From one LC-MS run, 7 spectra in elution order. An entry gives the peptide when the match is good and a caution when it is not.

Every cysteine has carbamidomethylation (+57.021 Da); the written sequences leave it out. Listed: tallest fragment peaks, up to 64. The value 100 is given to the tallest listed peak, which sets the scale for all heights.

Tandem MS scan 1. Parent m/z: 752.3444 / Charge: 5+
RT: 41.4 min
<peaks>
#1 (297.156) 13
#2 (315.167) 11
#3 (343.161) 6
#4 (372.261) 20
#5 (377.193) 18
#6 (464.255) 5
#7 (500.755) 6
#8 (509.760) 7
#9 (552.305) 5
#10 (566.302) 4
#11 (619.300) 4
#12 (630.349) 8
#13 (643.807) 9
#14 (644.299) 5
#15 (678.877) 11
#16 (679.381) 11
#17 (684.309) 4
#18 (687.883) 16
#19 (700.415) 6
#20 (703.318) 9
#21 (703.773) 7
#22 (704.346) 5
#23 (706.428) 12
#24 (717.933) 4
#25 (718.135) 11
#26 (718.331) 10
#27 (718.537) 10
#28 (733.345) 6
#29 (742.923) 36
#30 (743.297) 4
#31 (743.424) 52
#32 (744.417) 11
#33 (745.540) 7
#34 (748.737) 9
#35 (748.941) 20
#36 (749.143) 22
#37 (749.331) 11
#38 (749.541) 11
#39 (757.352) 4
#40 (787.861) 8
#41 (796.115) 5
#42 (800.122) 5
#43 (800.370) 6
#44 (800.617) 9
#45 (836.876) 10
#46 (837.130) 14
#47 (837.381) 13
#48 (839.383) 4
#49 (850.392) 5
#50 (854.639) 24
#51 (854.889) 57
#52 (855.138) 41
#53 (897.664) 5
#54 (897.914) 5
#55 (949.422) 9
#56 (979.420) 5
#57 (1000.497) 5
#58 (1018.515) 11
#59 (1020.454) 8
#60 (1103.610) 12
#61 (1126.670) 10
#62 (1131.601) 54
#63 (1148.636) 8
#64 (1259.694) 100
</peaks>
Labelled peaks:
* 749.143 = precursor-NH3⁵⁺ 13C
* 748.941 = precursor-NH3⁵⁺
* 315.167 = a4
* 718.135 = y32⁵⁺ 13C
* 718.331 = y32⁵⁺ 13C2
* 718.537 = y32⁵⁺ 13C3
* 748.737 = precursor-H2O⁵⁺
* 949.422 = y9
* 787.861 = y15²⁺
* 1020.454 = y10
* 343.161 = b4
* 733.345 = y7
* 619.300 = y6
* 757.352 = b8-H2O
* 717.933 = y32⁵⁺
Best candidate: GDGLAM[+15.9949]TLDQHQHQLQHQEPNQSQASENGGDDKK (prob. 0.60); else another sequence or form (prob. 0.40)
Neutral mass: 3756.686 Da
Likely also present: YGRPLLGCTIKPK, 2+, precursor 751.93. Ions: y3 372.261, b3 377.193, b6 700.415, b9 1018.515, b10 1131.601, b11 1259.694

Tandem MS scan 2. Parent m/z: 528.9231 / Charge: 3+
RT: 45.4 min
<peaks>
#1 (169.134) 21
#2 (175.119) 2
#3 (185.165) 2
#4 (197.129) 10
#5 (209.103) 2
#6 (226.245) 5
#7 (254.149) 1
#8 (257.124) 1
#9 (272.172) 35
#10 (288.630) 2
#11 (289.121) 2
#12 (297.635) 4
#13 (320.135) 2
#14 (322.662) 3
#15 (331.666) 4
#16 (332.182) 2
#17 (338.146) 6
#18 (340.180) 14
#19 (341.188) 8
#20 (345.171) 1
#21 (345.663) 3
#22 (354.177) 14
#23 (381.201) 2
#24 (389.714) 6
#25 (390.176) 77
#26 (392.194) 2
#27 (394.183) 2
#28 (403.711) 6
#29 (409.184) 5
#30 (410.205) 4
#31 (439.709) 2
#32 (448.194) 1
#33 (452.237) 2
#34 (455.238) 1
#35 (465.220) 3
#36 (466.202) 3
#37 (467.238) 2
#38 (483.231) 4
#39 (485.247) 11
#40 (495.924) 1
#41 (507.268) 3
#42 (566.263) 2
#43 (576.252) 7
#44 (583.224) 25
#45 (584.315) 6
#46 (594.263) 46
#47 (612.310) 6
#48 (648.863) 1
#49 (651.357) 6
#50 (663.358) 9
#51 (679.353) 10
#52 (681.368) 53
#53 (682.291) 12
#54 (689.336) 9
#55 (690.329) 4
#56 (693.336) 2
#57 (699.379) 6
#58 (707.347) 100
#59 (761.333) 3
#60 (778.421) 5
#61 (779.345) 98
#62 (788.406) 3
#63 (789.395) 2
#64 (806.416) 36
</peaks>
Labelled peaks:
* 707.347 = b7
* 779.345 = y7
* 390.176 = y7²⁺
* 681.368 = y7-H3PO4
* 594.263 = b6
* 806.416 = b8
* 272.172 = y2
* 583.224 = y5
* 169.134 = int. VP-CO
* 354.177 = b7²⁺
* 682.291 = y6
* 485.247 = y5-H3PO4
* 679.353 = a7
* 197.129 = int. VP
* 689.336 = b7-H2O
* 576.252 = b6-H2O
* 584.315 = y6-H3PO4
* 338.146 = b3
* 403.711 = b8²⁺
* 409.184 = b4
* 778.421 = a8
* 297.635 = b6²⁺
* 345.663 = b7-NH3²⁺
* 761.333 = y7-H2O
* 466.202 = b5
* 788.406 = b8-H2O
* 175.119 = y1
* 289.121 = b6-NH3²⁺
* 452.237 = b9²⁺
* 394.183 = int. HAGQ
* 789.395 = b8-NH3
* 320.135 = b3-H2O
* 209.103 = int. AH
* 439.709 = y8²⁺
* 288.630 = b6-H2O²⁺
* 448.194 = b5-H2O
* 254.149 = int. PVG
* 345.171 = b7-H2O²⁺
* 257.124 = int. AGQ
Best candidate: EAHAGQLVPVGSS[+79.9663]PR (prob. 0.70); else EAHAGQLVPVGS[+79.9663]SPR (prob. 0.30)
Positional isomers that this scan does not fully resolve.
Neutral mass: 1583.747 Da

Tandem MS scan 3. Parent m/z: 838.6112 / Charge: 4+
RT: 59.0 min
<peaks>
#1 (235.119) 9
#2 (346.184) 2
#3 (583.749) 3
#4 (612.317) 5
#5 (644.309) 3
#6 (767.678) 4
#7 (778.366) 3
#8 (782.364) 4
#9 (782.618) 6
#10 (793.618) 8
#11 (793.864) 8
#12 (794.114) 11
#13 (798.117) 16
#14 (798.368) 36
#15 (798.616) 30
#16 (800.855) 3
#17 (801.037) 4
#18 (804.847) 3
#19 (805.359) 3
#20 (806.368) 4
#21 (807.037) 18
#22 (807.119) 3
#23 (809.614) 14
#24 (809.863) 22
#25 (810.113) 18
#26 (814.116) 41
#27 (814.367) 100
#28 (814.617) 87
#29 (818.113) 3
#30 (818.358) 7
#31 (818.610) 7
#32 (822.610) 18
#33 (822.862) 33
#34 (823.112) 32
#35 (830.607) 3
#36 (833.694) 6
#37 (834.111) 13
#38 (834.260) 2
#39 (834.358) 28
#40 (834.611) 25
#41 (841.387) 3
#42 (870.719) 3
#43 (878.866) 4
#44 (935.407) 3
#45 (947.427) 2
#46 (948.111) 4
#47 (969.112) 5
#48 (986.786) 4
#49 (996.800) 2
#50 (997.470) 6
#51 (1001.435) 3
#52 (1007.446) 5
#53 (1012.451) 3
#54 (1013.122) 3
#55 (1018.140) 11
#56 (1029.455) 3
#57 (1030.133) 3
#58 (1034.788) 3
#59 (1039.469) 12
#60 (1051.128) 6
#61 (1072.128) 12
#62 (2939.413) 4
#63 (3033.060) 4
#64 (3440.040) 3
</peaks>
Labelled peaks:
* 814.367 = precursor-H3PO4⁴⁺ 13C
* 814.617 = precursor-H3PO4⁴⁺ 13C2
* 814.116 = precursor-H3PO4⁴⁺
* 822.862 = precursor-CH4SO⁴⁺ 13C
* 823.112 = precursor-CH4SO⁴⁺ 13C2
* 834.358 = precursor-NH3⁴⁺
* 834.611 = precursor-NH3⁴⁺ 13C
* 822.610 = precursor-CH4SO⁴⁺
* 834.111 = precursor-H2O⁴⁺
* 1072.128 = y29³⁺
* 235.119 = b2
* 612.317 = y13-H3PO4²⁺
* 1001.435 = y27³⁺
* 804.847 = b14-NH3²⁺
* 644.309 = y7
* 583.749 = b10²⁺
* 346.184 = y3
Best candidate: HPDSRPSMEEVVNM[+15.9949]M[+15.9949]EEIRPSGS[+79.9663]GPGSGNR (prob. 0.40); else HPDSRPSMEEVVNM[+15.9949]M[+15.9949]EEIRPS[+79.9663]GSGPGSGNR (prob. 0.10); else HPDSRPSMEEVVNM[+15.9949]M[+15.9949]EEIRPSGSGPGS[+79.9663]GNR (prob. 0.05); else another sequence or form (prob. 0.45)
Positional isomers that this scan does not fully resolve.
Neutral mass: 3350.416 Da

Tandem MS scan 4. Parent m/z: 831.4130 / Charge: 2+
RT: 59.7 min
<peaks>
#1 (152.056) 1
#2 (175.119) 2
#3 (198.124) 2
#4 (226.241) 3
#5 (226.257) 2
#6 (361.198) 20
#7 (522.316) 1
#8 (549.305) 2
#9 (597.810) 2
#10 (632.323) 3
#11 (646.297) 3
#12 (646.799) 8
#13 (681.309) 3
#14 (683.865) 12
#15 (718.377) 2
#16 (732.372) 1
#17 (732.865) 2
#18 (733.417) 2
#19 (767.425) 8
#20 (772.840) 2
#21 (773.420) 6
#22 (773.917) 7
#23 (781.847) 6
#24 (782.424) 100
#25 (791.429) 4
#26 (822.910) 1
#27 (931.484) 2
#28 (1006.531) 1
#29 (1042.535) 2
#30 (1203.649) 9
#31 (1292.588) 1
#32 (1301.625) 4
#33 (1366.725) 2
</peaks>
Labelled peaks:
* 782.424 = precursor-H3PO4²⁺
* 361.198 = y2
* 683.865 = y11²⁺
* 1203.649 = b11-H3PO4
* 1301.625 = b11
* 1042.535 = y8
* 718.377 = y12-H3PO4²⁺
* 1366.725 = y11
* 198.124 = b2-H3PO4
* 175.119 = y1
* 522.316 = b5-H3PO4
Best candidate: KS[+79.9663]PARPEILNDWR (prob. 0.90)
Modified residues: phosphorylation on S2
Error: +1.7 ppm
Bond coverage: 4 of 12
Neutral mass: 1660.811 Da

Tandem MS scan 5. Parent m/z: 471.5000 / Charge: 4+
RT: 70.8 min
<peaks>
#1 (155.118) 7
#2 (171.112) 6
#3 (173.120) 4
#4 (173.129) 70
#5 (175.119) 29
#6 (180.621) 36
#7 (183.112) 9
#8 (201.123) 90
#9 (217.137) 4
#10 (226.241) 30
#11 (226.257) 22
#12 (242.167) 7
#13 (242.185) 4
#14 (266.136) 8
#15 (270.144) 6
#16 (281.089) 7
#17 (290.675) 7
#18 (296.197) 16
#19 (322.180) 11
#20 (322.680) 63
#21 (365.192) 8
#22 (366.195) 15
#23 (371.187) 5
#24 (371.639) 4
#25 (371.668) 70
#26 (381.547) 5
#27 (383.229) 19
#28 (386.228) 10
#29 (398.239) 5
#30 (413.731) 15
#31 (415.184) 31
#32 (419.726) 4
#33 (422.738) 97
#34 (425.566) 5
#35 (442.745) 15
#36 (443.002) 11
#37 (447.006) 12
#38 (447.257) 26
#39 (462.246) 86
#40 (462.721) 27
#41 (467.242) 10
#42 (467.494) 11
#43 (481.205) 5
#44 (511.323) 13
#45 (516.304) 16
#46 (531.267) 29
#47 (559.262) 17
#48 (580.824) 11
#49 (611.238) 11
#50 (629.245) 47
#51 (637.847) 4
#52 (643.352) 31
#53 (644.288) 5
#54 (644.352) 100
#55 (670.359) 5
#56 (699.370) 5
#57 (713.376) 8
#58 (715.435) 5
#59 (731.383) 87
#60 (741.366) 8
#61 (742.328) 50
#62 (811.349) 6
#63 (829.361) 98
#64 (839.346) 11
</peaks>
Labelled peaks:
* 180.621 = y3²⁺
* 643.352 = y6
* 175.119 = y1
* 447.257 = precursor-H3PO4⁴⁺ 13C
* 516.304 = y9²⁺
* 511.323 = b5-H3PO4
* 447.006 = precursor-H3PO4⁴⁺
* 580.824 = y10²⁺
* 322.180 = y6²⁺
* 467.494 = precursor-NH3⁴⁺ 13C
* 386.228 = y7²⁺
* 467.242 = precursor-NH3⁴⁺
* 398.239 = b4-H3PO4
* 425.566 = y11³⁺
* 637.847 = y11²⁺
Best candidate: KS[+79.9663]LSINEFLKPADGKR (prob. 0.65); else KSLS[+79.9663]INEFLKPADGKR (prob. 0.25)
Positional isomers that this scan does not fully resolve.
Neutral mass: 1881.971 Da

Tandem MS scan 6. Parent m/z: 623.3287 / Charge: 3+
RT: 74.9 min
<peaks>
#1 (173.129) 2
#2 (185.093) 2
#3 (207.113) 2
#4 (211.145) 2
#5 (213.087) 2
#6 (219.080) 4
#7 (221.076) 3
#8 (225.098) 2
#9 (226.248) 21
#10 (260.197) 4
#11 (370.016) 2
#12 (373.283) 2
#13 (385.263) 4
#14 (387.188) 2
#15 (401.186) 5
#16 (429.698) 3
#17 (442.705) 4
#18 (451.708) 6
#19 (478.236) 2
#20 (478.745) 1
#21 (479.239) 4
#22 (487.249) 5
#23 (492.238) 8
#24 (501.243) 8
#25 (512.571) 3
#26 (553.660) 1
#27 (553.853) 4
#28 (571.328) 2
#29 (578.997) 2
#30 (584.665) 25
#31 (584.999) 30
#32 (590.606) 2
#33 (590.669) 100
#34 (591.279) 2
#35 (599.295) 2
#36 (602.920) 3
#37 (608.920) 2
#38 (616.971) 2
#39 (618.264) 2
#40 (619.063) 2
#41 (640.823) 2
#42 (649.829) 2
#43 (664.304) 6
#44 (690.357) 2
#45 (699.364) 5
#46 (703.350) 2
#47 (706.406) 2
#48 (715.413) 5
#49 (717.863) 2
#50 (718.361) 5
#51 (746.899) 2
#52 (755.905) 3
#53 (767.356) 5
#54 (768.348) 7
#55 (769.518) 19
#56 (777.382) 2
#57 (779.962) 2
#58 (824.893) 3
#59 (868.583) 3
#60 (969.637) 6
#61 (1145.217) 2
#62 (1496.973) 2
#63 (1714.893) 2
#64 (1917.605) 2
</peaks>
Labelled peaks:
* 590.669 = precursor-H3PO4³⁺
* 769.518 = y7
* 501.243 = b9-H3PO4²⁺
* 451.708 = b8-H3PO4²⁺
* 664.304 = b6-H3PO4
* 969.637 = y9
* 715.413 = y13²⁺
* 699.364 = b13-H3PO4²⁺
* 401.186 = b7-H3PO4²⁺
* 385.263 = y7²⁺
* 553.853 = y10²⁺
* 260.197 = y2
* 868.583 = y8
* 755.905 = b14-H3PO4²⁺
* 649.829 = b12-H3PO4²⁺
* 213.087 = b2-H3PO4
* 706.406 = y13-H2O²⁺
* 373.283 = y3
* 211.145 = int. PL
* 553.660 = y15³⁺
Best candidate: [+42.0106]-S[+79.9663]TKGEHHTVPLSVLLK (prob. 0.70); else [+42.0106]-ST[+79.9663]KGEHHTVPLSVLLK (prob. 0.30)
Positional isomers that this scan does not fully resolve.
Neutral mass: 1866.964 Da

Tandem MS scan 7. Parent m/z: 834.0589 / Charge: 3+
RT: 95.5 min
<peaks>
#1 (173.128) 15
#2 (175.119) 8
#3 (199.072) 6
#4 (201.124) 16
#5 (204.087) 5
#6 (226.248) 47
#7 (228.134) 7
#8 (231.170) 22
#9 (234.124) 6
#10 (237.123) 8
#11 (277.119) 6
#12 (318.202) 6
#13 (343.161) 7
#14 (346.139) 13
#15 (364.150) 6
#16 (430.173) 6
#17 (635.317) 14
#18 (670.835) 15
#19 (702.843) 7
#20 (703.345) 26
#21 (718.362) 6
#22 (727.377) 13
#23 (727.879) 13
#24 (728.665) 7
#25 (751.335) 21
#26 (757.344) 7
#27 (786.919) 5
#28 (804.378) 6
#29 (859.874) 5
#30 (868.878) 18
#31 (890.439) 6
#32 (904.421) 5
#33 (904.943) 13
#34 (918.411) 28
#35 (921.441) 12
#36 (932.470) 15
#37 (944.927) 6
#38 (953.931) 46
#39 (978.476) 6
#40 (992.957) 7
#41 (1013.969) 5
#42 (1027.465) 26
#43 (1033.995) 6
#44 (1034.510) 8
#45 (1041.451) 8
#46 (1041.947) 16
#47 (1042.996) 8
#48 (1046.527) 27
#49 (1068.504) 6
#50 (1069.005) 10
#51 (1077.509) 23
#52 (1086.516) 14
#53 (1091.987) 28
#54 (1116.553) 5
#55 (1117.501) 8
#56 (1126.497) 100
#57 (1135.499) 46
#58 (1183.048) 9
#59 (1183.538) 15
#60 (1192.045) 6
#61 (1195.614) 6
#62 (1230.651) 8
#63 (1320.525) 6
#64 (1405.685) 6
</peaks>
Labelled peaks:
* 1126.497 = b22-H2O²⁺
* 953.931 = b19²⁺
* 1135.499 = b22²⁺
* 918.411 = b18²⁺
* 1091.987 = b21²⁺
* 1027.465 = b20²⁺
* 231.170 = y2
* 868.878 = b17²⁺
* 201.124 = int. SL
* 173.128 = int. SL-CO
* 932.470 = b10
* 1183.538 = b23-NH3²⁺
* 1086.516 = b22-H3PO4²⁺
* 904.943 = b19-H3PO4²⁺
* 346.139 = int. FES-H2O
* 1183.048 = b23-H2O²⁺
* 1042.996 = b21-H3PO4²⁺
* 228.134 = b3
* 343.161 = b4
* 804.378 = b9
* 364.150 = int. FES
* 1192.045 = b23²⁺
* 277.119 = int. FE
* 944.927 = b19-H2O²⁺
* 318.202 = y3
* 978.476 = b20-H3PO4²⁺
* 859.874 = b17-H2O²⁺
* 1116.553 = b12
Best candidate: GLGDSSSSLKPSSS[+79.9663]HTQVAFESIV (prob. 0.35); else GLGDSSSSLKPSS[+79.9663]SHTQVAFESIV (prob. 0.35); else GLGDSSSSLKPSSSHT[+79.9663]QVAFESIV (prob. 0.15); else GLGDSSSSLKPS[+79.9663]SSHTQVAFESIV (prob. 0.10)
Positional isomers that this scan does not fully resolve.
Neutral mass: 2499.155 Da

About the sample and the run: The biological material was derived from Arabidopsis thaliana. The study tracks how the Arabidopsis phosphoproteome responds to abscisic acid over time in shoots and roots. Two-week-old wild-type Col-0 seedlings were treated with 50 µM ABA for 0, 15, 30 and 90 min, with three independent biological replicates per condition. Recorded for this sample: strain: Col-0; genotype: wild type; material: shoot; treatment: abscisic acid (ABA); dose: 50 µM; time: 90 min; extract: phosphopeptide enrichment (HAMMOC). The protease here was trypsin. Setup: Q Exactive, HCD.